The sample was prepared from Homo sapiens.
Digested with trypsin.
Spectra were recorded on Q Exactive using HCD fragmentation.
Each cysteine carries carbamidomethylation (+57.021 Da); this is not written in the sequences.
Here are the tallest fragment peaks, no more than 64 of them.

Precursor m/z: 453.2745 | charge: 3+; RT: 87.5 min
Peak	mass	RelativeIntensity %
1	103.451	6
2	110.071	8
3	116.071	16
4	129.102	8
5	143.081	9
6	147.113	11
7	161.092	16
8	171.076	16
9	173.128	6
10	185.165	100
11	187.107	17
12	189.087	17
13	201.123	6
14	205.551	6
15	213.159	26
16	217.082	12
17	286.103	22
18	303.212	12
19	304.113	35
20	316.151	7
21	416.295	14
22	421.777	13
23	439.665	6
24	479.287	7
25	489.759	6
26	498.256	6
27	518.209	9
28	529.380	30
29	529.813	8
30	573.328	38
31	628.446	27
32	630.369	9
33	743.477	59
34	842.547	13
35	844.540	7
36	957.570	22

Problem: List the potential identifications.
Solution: VLSTDVDVILRK - 99%

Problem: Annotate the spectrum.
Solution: 129.102 [y1-H2O] | 147.113 [y1] | 161.092 [ST-CO internal] | 171.076 [ST-H2O internal] | 173.128 [LS-CO internal] | 185.165 [a2] | 189.087 [ST internal] | 201.123 [LS internal] | 213.159 [b2] | 217.082 [TD internal] | 286.103 [STD-H2O internal] | 303.212 [y2] | 304.113 [STD internal] | 316.151 [TDV internal] | 416.295 [y3] | 421.777 [y7++] | 479.287 [y8++] | 498.256 [b5-H2O] | 529.380 [y4] | 529.813 [y9++] | 573.328 [y10++] | 628.446 [y5] | 743.477 [y6] | 842.547 [y7] | 957.570 [y8]

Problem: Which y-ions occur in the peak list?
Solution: y1, y2, y3, y4, y5, y6, y7, y8, y9 and y10.